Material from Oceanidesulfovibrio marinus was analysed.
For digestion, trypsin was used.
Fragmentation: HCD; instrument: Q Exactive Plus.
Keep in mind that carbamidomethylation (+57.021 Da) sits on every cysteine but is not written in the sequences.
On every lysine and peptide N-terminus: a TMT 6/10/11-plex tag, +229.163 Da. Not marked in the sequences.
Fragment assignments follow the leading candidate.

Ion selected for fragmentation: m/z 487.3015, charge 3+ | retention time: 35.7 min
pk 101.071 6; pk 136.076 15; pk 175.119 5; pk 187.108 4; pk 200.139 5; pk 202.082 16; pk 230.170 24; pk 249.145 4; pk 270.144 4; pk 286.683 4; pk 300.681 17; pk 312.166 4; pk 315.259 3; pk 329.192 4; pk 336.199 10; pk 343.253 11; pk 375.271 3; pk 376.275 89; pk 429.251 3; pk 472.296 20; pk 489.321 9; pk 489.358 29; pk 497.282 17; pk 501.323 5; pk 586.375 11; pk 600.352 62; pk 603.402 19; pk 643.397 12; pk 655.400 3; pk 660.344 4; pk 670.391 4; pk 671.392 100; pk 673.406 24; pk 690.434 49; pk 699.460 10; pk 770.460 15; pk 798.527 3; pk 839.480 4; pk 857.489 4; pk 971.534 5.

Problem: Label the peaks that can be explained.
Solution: 376.275 [y1 +K] | 489.358 [y2 +L] | 603.402 [y3 +N] | 690.434 [y4 +S] | 343.253 [b1 +I] | 472.296 [b2 +E] | 600.352 [b3 +Q] | 671.392 [b4 +A] | 770.460 [b5 +V] | 857.489 [b6 +S] | 971.534 [b7 +N] | 586.375 [y3-17] | 673.406 [y4-17] | 839.480 [b6-18] | 315.259 [a1] | 643.397 [a4] | 187.108 [int. VS] | 202.082 [int. SN] | 101.071 [Imm-Q] | 230.170 [whole tag]

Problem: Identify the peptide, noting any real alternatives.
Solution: IEQAVSNLK (prob. 0.99)